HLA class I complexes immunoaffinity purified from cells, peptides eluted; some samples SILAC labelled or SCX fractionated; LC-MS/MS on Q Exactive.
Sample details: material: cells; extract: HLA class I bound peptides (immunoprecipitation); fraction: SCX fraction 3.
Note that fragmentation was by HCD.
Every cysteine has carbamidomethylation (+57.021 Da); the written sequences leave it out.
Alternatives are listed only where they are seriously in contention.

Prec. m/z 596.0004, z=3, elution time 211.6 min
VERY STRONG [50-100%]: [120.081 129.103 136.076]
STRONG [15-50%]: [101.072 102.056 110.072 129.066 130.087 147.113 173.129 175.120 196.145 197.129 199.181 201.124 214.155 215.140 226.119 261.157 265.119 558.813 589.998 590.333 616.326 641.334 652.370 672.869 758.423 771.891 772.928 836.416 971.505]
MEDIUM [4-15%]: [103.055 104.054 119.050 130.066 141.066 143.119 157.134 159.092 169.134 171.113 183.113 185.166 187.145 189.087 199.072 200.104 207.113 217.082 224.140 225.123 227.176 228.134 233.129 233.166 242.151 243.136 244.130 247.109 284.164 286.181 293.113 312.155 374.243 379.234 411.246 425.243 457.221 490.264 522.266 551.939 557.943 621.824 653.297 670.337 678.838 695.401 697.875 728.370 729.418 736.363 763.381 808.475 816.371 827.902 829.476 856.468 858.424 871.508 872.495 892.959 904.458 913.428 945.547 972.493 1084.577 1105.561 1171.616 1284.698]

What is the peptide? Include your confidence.
QLSLLDSRWEALLNK (prob. 99%)

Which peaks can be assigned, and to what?
129.103 is y(1)-H2O; 772.928 is y(13)²⁺; 590.333 is precursor-H2O³⁺+i; 558.813 is y(9)²⁺; 147.113 is y(1); 261.157 is y(2); 214.155 is a(2); 589.998 is precursor-H2O³⁺; 672.869 is y(11)²⁺; 101.072 is a(1); 616.326 is y(10)²⁺; 130.087 is y(1)-NH3; 102.056 is imm E; 641.334 is b(11)-H2O²⁺; 652.370 is b(6)-H2O; 244.130 is y(2)-NH3; 374.243 is y(3); 697.875 is b(12)-H2O²⁺; 729.418 is y(12)²⁺; 242.151 is b(2); 224.140 is b(2)-H2O; 225.123 is b(2)-NH3; 829.476 is y(14)²⁺; 159.092 is imm W; 312.155 is b(3)-NH3; 425.243 is b(4)-NH3

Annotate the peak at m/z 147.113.
m/z 147.113 is labelled y(1), which refers to the last residue (K), charge 1+.